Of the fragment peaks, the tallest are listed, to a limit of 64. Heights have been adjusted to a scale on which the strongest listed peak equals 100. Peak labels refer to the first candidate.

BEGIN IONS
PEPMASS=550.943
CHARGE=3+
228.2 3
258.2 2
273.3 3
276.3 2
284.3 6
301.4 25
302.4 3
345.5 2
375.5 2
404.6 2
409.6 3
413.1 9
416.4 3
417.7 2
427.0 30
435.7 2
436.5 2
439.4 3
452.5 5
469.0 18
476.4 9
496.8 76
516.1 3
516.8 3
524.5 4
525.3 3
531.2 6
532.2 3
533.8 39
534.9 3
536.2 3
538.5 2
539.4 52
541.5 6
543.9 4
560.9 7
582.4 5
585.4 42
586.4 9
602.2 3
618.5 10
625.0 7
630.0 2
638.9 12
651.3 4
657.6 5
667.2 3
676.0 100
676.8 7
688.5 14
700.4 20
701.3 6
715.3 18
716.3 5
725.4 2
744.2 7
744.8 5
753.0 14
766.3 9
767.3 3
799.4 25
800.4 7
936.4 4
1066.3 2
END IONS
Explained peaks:
y5: 585.4
y6 +D: 700.4
y7 +V: 799.4
y8 +H: 936.4
y8 2+: 469.0
y10 2+ +AL: 560.9
y11 2+ +D: 618.5
y12 2+ +D: 676.0
y13 3+ +H: 496.8
b4: 531.2
b5 +A: 602.2
b6 +L: 715.3
b7 2+ +H: 427.0
b8 2+ +V: 476.4
b9 2+ +D: 533.8
b10 2+ +P: 582.4
b11 2+ +I: 638.9
b12 2+ +V: 688.5
b13 2+ +E: 753.0
y2-H2O: 258.2
y5 isotope: 586.4
y6 isotope: 701.3
b6 isotope: 716.3
y7 isotope: 800.4
Leading candidate: YHDDALHVDPIVEK [confident, 99%]
Modifications: none
Chemical formula: C74H111N19O24
Explained intensity: 69%
Cleavages seen: 13 of 13
Protein match: Cytochrome b-c1 complex subunit 7 (BEMITA_LOCUS4059, A0A9P0EYU3)
Species: Bemisia tabaci
Neutral mass: 1649.807 Da
Cleavage: one end was not made by the enzyme
Residues whose order the peaks leave open: none

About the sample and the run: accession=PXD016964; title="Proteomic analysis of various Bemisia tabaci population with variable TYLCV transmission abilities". This sample is of Bemisia tabaci origin. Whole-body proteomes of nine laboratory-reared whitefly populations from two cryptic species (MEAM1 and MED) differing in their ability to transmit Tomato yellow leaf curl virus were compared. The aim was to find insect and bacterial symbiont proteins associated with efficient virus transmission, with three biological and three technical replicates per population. Sample conditions: material: whole adult insects; medium: cotton seedlings. The digesting enzyme was trypsin. Instrument for these spectra: LTQ Orbitrap Velos. Fragment m/z values are accurate only to about 0.5.